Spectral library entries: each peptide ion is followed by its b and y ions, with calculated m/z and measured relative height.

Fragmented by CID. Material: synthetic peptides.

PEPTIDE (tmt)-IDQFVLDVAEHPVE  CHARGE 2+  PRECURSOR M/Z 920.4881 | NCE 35
343.254: 0.13 (b1)
344.182: 0.15 (y3)
390.698: 0.02 (y7^2+)
448.211: 0.04 (y8^2+)
458.281: 0.35 (b2)
481.241: 0.13 (y4)
504.753: 0.06 (y9^2+)
586.340: 0.12 (b3)
610.283: 0.10 (y5)
627.822: 0.04 (y11^2+)
681.320: 0.12 (y6)
691.851: 0.12 (y12^2+)
733.408: 0.40 (b4)
748.901: 0.79 (b11^2+)
749.365: 1.00 (y13^2+)
780.389: 0.35 (y7)
797.427: 0.44 (b12^2+)
832.477: 0.33 (b5)
846.962: 0.48 (b13^2+)
895.416: 0.12 (y8)
945.561: 0.10 (b6)
1008.500: 0.08 (y9)
1060.588: 0.83 (b7)
1159.656: 0.33 (b8)
1230.693: 0.27 (b9)
1359.736: 0.81 (b10)
1382.695: 0.08 (y12)
1496.795: 0.37 (b11)
1497.722: 0.40 (y13)

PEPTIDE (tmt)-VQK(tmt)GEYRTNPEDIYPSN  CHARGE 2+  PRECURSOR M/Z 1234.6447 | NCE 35
767.941: 0.03 (b9^2+)
814.555: 0.02 (b3)
816.467: 0.02 (b10^2+)
871.577: 0.01 (b4)
880.988: 0.11 (b11^2+)
938.502: 1.00 (b12^2+)
995.044: 0.16 (b13^2+)
1000.619: 0.09 (b5)
1076.576: 0.40 (b14^2+)
1125.102: 0.01 (b15^2+)
1163.682: 0.01 (b6)
1168.618: 0.04 (b16^2+)
1319.784: 0.01 (b7)
1468.670: 0.03 (y12)
1534.874: 0.05 (b9)
1875.996: 0.02 (b12)

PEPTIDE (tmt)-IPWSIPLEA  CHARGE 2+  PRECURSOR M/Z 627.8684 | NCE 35
219.098: 0.01 (y2)
343.254: 0.05 (b1)
429.234: 0.78 (y4)
542.318: 0.01 (y5)
713.418: 0.01 (b4)
826.502: 1.00 (b5)
912.483: 0.04 (y8)
1036.639: 0.03 (b7)

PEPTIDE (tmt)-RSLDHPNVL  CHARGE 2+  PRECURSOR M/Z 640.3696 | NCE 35
351.211: 0.02 (b4^2+)
386.271: 0.01 (b1)
419.740: 0.02 (b5^2+)
442.266: 0.13 (y4)
468.267: 0.02 (b6^2+)
473.303: 0.01 (b2)
525.288: 0.16 (b7^2+)
574.822: 0.27 (b8^2+)
579.325: 0.39 (y5)
586.387: 0.02 (b3)
701.414: 1.00 (b4)
838.473: 0.21 (b5)
894.468: 0.01 (y8)

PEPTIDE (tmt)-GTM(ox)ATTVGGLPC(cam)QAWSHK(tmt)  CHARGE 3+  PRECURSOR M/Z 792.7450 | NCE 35
257.171: 0.02 (y2^2+)
376.276: 0.31 (y1)
388.239: 0.02 (b2)
493.274: 0.07 (y6^2+)
513.335: 0.29 (y2)
535.275: 0.02 (b3)
600.367: 0.44 (y3)
606.312: 0.09 (b4)
621.816: 1.00 (y8^2+)
678.358: 0.11 (y9^2+)
707.360: 0.16 (b5)
735.380: 0.20 (y11^2+)
784.914: 0.29 (y12^2+)
786.446: 0.36 (y4)
808.407: 0.09 (b6)
835.438: 0.04 (y13^2+)
857.483: 0.18 (y5)
885.962: 0.02 (y14^2+)
907.476: 0.20 (b7)
921.480: 0.02 (y15^2+)
964.497: 0.09 (b8)
985.542: 0.11 (y6)
1000.980: 0.07 (b17^2+)
1021.519: 0.29 (b9)
1045.522: 0.02 (y17^2+)
1134.603: 0.84 (b10)
1145.572: 0.04 (y7)
1242.625: 0.47 (y8)
1355.709: 0.02 (y9)
1469.752: 0.02 (y11)
1590.782: 0.04 (b14)

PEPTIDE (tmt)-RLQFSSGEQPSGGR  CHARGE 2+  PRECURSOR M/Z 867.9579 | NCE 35
376.194: 0.07 (y4)
386.271: 0.15 (b1)
473.247: 0.22 (y5)
499.355: 0.04 (b2)
503.288: 0.02 (b7^2+)
567.809: 0.04 (b8^2+)
601.305: 0.65 (y6)
627.414: 0.11 (b3)
631.838: 0.18 (b9^2+)
680.365: 0.07 (b10^2+)
723.881: 0.18 (b11^2+)
730.348: 0.05 (y7)
752.391: 0.09 (b12^2+)
774.482: 0.05 (b4)
780.902: 0.38 (b13^2+)
787.369: 0.09 (y8)
874.401: 0.07 (y9)
948.546: 0.05 (b6)
961.433: 0.11 (y10)
1005.568: 0.09 (b7)
1108.502: 0.15 (y11)
1134.610: 1.00 (b8)
1236.560: 0.05 (y12)
1262.669: 0.47 (b9)
1349.644: 0.44 (y13)
1359.722: 0.02 (b10)
1446.754: 0.05 (b11)
1503.775: 0.04 (b12)
1560.797: 0.25 (b13)

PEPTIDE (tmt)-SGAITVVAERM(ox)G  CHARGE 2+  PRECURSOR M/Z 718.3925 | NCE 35
558.345: 0.33 (b4)
607.359: 1.00 (b10^2+)
758.461: 0.33 (b6)
857.529: 0.33 (b7)
1057.609: 0.33 (b9)

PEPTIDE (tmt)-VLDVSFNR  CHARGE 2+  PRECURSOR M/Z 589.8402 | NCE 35
175.119: 0.03 (y1)
329.239: 0.12 (b1)
436.230: 0.02 (y3)
442.323: 0.07 (b2)
523.262: 0.05 (y4)
557.350: 1.00 (b3)
622.331: 0.92 (y5)
656.418: 0.09 (b4)
737.358: 0.09 (y6)
743.450: 0.13 (b5)
850.442: 0.21 (y7)
890.518: 0.06 (b6)
1004.561: 0.13 (b7)

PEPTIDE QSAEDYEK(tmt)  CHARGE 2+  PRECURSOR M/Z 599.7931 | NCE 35
216.098: 0.03 (b2)
287.135: 0.03 (b3)
376.276: 0.92 (y1)
392.208: 0.01 (y4^2+)
416.178: 0.06 (b4)
456.729: 0.05 (y5^2+)
492.248: 0.07 (y6^2+)
505.318: 1.00 (y2)
531.205: 0.11 (b5)
535.764: 0.07 (y7^2+)
668.382: 0.50 (y3)
694.268: 0.11 (b6)
783.409: 0.40 (y4)
823.310: 0.11 (b7)
912.451: 0.12 (y5)
983.488: 0.10 (y6)
1070.520: 0.01 (y7)